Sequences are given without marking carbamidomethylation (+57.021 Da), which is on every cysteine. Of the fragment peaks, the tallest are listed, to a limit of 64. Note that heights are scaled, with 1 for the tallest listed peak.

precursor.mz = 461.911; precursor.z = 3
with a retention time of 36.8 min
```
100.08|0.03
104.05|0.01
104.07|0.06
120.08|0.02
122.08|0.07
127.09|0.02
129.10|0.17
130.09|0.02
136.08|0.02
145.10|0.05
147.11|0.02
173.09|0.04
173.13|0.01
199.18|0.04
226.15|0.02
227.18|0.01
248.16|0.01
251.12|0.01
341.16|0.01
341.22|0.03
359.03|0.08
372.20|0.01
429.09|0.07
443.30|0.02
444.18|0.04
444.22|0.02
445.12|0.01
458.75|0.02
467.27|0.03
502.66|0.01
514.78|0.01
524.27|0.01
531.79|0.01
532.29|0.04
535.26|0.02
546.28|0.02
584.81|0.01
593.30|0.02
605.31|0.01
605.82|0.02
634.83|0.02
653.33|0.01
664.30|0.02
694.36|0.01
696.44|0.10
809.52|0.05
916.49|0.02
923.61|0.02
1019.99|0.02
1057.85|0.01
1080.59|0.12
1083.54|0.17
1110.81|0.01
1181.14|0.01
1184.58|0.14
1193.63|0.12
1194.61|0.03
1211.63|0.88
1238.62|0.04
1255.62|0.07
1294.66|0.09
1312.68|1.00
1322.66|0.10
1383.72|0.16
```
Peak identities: 147.11 -> y(1) +K, 248.16 -> y(2) +T, 524.27 -> y(4) +EF, 467.27 -> y(7)^2 +PRR, 1080.59 -> y(8) +F, 1211.63 -> y(9) +M, 1312.68 -> y(10) +T, 173.09 -> b(2) +AT, 129.10 -> y(1)-H2O, 130.09 -> y(1)-NH3, 916.49 -> y(7)-NH3, 458.75 -> y(7)-NH3^2, 531.79 -> y(8)-H2O^2, 532.29 -> y(8)-NH3^2, 1193.63 -> y(9)-H2O, 1194.61 -> y(9)-NH3, 1294.66 -> y(10)-H2O, 145.10 -> a(2), 1383.72 -> precursor, 104.05 -> imm(M), 120.08 -> imm(F)
Peptide: ATMFPRREFTK
Estimated confidence: 0.99
Competing matches: none close
Modifications: none | Calculated monoisotopic mass: 1382.7129 Da | Explained intensity: 65%

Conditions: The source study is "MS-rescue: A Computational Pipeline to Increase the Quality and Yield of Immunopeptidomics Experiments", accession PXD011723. The sample is from Homo sapiens. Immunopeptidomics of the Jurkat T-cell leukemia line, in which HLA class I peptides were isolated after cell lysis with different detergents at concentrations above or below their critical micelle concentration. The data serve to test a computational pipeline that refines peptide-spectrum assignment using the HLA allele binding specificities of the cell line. Enzyme: none (no digestion step). Acquisition instrument: Orbitrap Fusion Lumos.